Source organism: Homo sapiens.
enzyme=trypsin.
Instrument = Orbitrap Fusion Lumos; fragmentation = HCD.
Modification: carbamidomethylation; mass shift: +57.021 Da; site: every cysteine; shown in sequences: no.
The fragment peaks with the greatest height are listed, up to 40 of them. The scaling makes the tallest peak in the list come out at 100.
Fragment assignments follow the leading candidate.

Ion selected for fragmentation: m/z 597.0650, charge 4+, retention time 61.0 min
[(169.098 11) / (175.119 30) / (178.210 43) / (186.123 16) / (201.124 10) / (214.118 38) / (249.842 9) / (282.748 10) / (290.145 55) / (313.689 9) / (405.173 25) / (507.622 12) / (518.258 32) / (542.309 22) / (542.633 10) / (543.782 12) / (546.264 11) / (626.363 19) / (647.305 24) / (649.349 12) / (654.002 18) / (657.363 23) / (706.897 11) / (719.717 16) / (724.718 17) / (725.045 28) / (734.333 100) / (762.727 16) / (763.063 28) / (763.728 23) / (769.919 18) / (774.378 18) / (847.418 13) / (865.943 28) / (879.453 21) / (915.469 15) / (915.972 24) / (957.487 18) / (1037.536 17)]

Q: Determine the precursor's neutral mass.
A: Evaluating 4 × (m/z − 1.00728) gives 2384.231 Da.

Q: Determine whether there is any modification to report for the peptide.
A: Yes, the peptide carries a diglycine remnant of ubiquitin on K12.

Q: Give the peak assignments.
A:
175.119 y(1) +R
290.145 y(2) +D
405.173 y(3) +D
518.258 y(4) +L
647.305 y(5) +E
734.333 y(6) +S
847.418 y(7) +L
865.943 y(13)++
915.469 y(14)++ +V
724.718 y(17)+++ +VDK
762.727 y(18)+++ +N
214.118 b(2) +VN
769.919 b(12)++
186.123 a(2)
201.124 LS internal
763.063 y(18)+++ isotope
915.972 y(14)++ isotope

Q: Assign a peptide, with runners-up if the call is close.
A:
  VNVDKVLERDQK[GG]LSELDDR (confidence 0.98)

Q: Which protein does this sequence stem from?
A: Vesicle-associated membrane protein 1 (VAMP1, P23763), residues 50 to 68; it is shared, with other genes numbering 2.

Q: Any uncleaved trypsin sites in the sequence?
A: Number missed: 2, directly after K5 and R9.

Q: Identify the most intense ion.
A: Peak at m/z 734.333, assigned y(6): the last 6 residues (SELDDR), charge 1+.